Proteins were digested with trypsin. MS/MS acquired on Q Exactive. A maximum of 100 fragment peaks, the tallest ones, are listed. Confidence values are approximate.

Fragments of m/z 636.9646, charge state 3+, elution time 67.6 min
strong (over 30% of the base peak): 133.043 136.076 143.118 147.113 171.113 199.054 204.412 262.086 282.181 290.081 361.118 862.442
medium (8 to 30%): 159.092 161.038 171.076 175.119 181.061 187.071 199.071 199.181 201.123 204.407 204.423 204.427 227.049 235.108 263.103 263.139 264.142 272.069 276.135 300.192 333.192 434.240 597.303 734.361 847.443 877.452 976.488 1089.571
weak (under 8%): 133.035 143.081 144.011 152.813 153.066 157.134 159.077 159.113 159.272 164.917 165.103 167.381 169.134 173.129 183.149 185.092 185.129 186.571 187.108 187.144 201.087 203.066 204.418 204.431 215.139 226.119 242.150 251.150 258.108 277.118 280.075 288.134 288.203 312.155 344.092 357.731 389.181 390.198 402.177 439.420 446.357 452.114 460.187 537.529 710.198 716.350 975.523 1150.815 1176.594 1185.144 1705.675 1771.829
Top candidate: C(+57.02)EAVADSSLELHYTWK (firm)
Modifications: carbamidomethylation on C1
Formula: C84H125N21O28S
Precursor mass error: -0.2 ppm
Share of listed intensity explained: 38%
Cleavages seen: 12 of 15
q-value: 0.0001
Residues whose order the peaks leave open: C1-E2, A5-S7
Labelled peaks: a1 at 133.04 | immonium Y at 136.08 | y1 at 147.11 | immonium W at 159.09 | internal-AVA at 242.15 | a2 at 262.09 | b2-H2O at 272.07 | b2 at 290.08 | y2 at 333.19 | b3 at 361.12 | internal-HYT at 402.18 | y3 at 434.24 | b4 at 460.19 | y4 at 597.30 | y5-H2O at 716.35 | y5 at 734.36 | y6 at 847.44 | y7 at 976.49 | y8 at 1089.57 | y9 at 1176.59